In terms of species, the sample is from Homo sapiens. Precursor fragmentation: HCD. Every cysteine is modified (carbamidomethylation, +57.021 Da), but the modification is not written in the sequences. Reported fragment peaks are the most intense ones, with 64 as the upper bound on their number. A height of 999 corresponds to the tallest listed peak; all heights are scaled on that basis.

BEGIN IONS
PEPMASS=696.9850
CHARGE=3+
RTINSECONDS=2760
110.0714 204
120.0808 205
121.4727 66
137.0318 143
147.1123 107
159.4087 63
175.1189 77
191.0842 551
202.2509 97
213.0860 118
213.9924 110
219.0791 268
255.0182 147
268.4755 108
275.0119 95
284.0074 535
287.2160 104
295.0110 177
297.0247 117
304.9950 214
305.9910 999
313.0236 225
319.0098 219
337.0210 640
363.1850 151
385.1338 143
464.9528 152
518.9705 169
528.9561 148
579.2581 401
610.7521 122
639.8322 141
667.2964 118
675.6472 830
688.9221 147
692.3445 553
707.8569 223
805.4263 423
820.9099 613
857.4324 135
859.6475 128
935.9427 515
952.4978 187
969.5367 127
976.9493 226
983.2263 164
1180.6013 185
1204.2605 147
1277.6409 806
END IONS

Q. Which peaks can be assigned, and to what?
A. 147.1123 = y1, 363.1850 = y3, 579.2581 = y5, 692.3445 = y6, 805.4263 = y7, 952.4978 = y8, 1180.6013 = y10, 1277.6409 = y11, 707.8569 = y12(2+), 820.9099 = y14(2+), 935.9427 = y16(2+), 219.0791 = b2, 385.1338 = b4-CH4SO, 191.0842 = a2, 675.6472 = precursor-CH4SO(3+), 213.0860 = int. DP, 110.0714 = imm H, 120.0808 = imm F

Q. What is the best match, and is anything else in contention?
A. M[Oxidation]ADDPEHPDLFLLTDSEK
ID confidence: high, 99%

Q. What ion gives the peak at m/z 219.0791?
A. That peak, m/z 219.0791, is b2: the first 2 residues (MA), charge 1+.

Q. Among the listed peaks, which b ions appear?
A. b2.

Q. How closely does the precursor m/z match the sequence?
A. The expected m/z is 696.9859, making the error -1.2 ppm.